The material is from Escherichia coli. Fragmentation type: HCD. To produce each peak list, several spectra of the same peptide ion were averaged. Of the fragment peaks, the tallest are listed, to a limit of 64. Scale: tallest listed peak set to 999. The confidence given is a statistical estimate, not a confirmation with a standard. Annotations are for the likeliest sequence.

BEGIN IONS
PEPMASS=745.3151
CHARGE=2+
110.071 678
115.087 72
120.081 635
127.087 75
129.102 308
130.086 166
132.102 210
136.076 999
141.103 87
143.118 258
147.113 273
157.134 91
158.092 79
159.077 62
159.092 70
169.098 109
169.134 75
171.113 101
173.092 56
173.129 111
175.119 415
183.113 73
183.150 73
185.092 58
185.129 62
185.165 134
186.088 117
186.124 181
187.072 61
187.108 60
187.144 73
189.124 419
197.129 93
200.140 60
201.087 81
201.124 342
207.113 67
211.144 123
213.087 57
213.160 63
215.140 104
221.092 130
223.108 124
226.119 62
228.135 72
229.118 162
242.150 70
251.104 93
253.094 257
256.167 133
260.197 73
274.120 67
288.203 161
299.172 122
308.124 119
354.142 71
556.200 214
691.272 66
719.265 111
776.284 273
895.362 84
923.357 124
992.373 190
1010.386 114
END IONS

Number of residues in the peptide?
It has 14 residues.

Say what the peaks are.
[(132.102, "y1+"), (189.124, "y2+"), (253.094, "b2+"), (354.142, "b3+"), (556.200, "b5+"), (719.265, "b6+"), (776.284, "b7+"), (923.357, "b8+"), (1010.386, "b9+"), (171.113, "y2-H2O+"), (242.150, "y3-H2O+"), (299.172, "y4-H2O+"), (992.373, "b9-H2O+"), (691.272, "a6+"), (895.362, "a8+"), (186.088, "internal GAG"), (221.092, "internal YG"), (223.108, "internal SY-CO"), (251.104, "internal SY"), (308.124, "internal SYG"), (110.071, "immonium H"), (120.081, "immonium F"), (136.076, "immonium Y")]

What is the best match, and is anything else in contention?
#1 HDTSDYGFSYGAGL (very high)

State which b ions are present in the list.
b2, b3, b5, b6, b7, b8 and b9.

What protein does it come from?
Outer membrane protein X (ompX, P0A917), residues 123 to 136.

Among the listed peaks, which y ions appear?
y1 and y2.

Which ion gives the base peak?
It is immonium Y at m/z 136.076: the immonium ion of tyrosine.